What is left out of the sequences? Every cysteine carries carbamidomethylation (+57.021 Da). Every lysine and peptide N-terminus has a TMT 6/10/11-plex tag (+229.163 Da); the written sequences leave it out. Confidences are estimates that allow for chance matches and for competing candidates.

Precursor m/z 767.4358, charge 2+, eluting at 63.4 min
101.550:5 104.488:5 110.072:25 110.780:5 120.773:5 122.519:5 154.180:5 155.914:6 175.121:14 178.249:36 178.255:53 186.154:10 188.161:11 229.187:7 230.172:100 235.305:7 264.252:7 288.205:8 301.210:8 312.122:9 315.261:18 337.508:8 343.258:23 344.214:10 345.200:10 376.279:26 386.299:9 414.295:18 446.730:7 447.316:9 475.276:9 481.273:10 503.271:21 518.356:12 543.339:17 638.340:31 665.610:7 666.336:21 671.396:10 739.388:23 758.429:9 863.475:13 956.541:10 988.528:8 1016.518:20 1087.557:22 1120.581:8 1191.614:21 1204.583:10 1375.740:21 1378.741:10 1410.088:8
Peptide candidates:
  LAEQSQ[Deamidated]EAAK: probable, 95%
Molecular formula: C60[13C]8H114N14[15N]2O23
Explained intensity: 43%
Precursor neutral mass: 1532.857 Da
Assignments:
376.279 → y1
447.316 → y2
518.356 → y3
863.475 → y6
1120.581 → y8
1191.614 → y9
343.258 → b1
414.295 → b2
543.339 → b3
671.396 → b4
758.429 → b5
1016.518 → b7
1087.557 → b8
315.261 → a1
386.299 → a2
988.528 → a7
230.172 → whole tag

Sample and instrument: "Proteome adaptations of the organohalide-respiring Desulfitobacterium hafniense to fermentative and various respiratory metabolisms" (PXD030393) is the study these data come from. Sample: Desulfitobacterium hafniense DCB-2. Sample conditions: strain: DCB-2; material: cells; extract: OFF-Gel peptide fraction; fraction: 01. The protease used was trypsin. Peptides were fragmented with HCD and the spectra were recorded on Orbitrap Fusion Lumos.